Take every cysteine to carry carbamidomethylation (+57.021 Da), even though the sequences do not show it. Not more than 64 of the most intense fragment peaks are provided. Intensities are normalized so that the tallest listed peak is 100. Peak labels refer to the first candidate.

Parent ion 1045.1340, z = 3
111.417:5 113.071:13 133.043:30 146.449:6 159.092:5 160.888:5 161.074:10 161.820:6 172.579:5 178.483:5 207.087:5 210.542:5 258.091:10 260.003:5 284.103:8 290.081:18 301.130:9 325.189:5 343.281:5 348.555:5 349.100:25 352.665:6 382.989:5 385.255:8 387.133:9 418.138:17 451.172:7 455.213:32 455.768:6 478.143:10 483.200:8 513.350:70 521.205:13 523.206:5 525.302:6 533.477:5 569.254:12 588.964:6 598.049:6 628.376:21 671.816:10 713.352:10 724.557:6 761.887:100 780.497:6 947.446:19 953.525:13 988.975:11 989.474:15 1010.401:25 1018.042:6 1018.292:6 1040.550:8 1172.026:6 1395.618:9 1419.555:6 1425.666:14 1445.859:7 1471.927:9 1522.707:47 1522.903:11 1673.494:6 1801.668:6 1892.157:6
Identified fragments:
513.35	y4
628.38	y5
761.89	y13++
349.10	b3
478.14	b4
161.07	a2
325.19	internal NPL
418.14	internal CEQ
455.21	internal PLED
483.20	internal PPCQ
133.04	Imm-C(cam)
159.09	Imm-W
Top candidate: GMCEQSYWNPLEDPPCQSPLDDPLRK selected as M+1 - 0.90
Modifications: only the fixed ones; Cleavages seen: 5 of 25; Stretches of unproven order: G1-C3, Q5-D13, P14-D21, P23-K26

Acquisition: Organism(s): Homo sapiens. Sample details: clinical group: histologically normal; time: adult; material: ovary; extract: basic reversed-phase peptide fractionation; method: basic reversed-phase fractionation, LTQ Orbitrap Elite; fraction: 11. Enzymatic digestion was performed using trypsin. Fragmented by HCD.